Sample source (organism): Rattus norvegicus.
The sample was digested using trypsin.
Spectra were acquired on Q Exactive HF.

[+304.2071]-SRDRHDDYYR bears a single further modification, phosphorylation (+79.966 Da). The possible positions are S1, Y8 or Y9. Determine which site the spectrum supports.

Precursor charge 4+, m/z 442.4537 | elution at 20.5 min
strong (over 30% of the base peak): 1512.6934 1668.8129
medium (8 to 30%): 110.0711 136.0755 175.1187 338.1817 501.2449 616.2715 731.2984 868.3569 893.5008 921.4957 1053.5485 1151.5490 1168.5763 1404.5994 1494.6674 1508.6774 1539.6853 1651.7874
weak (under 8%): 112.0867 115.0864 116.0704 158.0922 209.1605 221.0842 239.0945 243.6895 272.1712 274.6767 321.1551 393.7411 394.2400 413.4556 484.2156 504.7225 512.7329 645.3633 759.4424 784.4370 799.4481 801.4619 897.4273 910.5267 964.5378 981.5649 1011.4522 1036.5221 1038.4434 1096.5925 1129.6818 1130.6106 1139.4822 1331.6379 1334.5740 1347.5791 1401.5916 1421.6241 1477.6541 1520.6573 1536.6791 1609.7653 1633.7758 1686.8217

The modification lies on S1, hence [+304.2071]-S[+79.9663]RDRHDDYYR. The modification must be on S1, not on Y8, to fit y3 at 501.2449, y4 at 616.2715 and y5 at 731.2984. Placement on S1 fits y3 at 501.2449, y4 at 616.2715 and y5 at 731.2984; placement on Y9 does not.

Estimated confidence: 99%
Assignments: H immonium 110.0711; R-NH3 immonium 112.0867; Y immonium 136.0755; y1-NH3 158.0922; y1 175.1187; y2-NH3 321.1551; y2 338.1817; y3-NH3 484.2156; y3 501.2449; y7^2 512.7329; y4 616.2715; b3-H3PO4 645.3633; y5 731.2984; b4-H3PO4 801.4619; y6 868.3569; b6-H3PO4 1053.5485; y8 1139.4822; b7-H3PO4 1168.5763; b8-H3PO4 1331.6379